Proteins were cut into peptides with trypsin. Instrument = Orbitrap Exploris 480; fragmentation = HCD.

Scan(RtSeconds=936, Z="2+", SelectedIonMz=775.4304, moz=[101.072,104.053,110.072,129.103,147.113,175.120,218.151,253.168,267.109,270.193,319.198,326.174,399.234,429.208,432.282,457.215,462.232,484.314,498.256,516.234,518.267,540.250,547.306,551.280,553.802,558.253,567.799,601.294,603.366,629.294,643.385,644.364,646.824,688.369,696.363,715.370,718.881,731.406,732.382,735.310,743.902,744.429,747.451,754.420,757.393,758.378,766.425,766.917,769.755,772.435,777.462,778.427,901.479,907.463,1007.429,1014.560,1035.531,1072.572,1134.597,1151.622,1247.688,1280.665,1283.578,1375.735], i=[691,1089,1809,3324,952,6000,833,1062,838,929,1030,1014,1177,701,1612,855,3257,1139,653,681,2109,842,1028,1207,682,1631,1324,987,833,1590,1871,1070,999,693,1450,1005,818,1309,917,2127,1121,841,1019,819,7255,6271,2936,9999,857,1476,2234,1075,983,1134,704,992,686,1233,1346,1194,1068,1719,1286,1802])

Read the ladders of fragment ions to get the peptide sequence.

The precursor ion at m/z 775.4304 carries charge 2+, so its neutral mass is 1548.846 Da.

The y ions, taken from the C-terminus, build up from water plus a proton (19.018):
y1 175.120: +156.102 = R
y? 643.385: +468.265 = residues left unassigned
y? 772.435: +129.050 = E
y? 901.479: +129.044 = E
y? 1014.560: +113.081 = L/I
y? 1151.622: +137.062 = H
y? 1280.665: +129.043 = E
Last y -> MH+ (whole peptide): 269.19 = possibly L/I + R (order not shown)

b ladder as read from the N-terminus, with a proton (1.007) as the base:
b2 270.193: +269.186 = possibly L/I + R (order not shown)
b3 399.234: +129.041 = E
b? 778.427: +379.193 = residues left unassigned
b? 907.463: +129.036 = E
b? 1035.531: +128.068 = Q
b? 1134.597: +99.066 = V
b? 1247.688: +113.091 = L/I
b? 1375.735: +128.047 = Q
Gap from the last b ion to MH+ - H2O: 156.11 = R

From these steps alone: (269.186 Da)EHLEEQVLQR. I and L are not distinguished.

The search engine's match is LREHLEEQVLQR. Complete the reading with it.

Gap 269.186 -> LR (269.185)
Total: 1548.837 Da calculated, 1548.846 Da from the precursor.

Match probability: 99%
Peak assignments:
175.120 y1 +R
643.385 y5
772.435 y6 +E
901.479 y7 +E
1014.560 y8 +L
1151.622 y9 +H
1280.665 y10 +E
718.881 y11^2+ +R
270.193 b2 +LR
399.234 b3 +E
778.427 b6 +HLE
907.463 b7 +E
1035.531 b8 +Q
518.267 b8^2+
1134.597 b9 +V
567.799 b9^2+
1247.688 b10 +L
1375.735 b11 +Q
688.369 b11^2+
754.420 y6-18
253.168 b2-17
766.425 prec-18^2+
766.917 prec-17^2+
267.109 internal EH
101.072 imm(Q)
110.072 imm(H)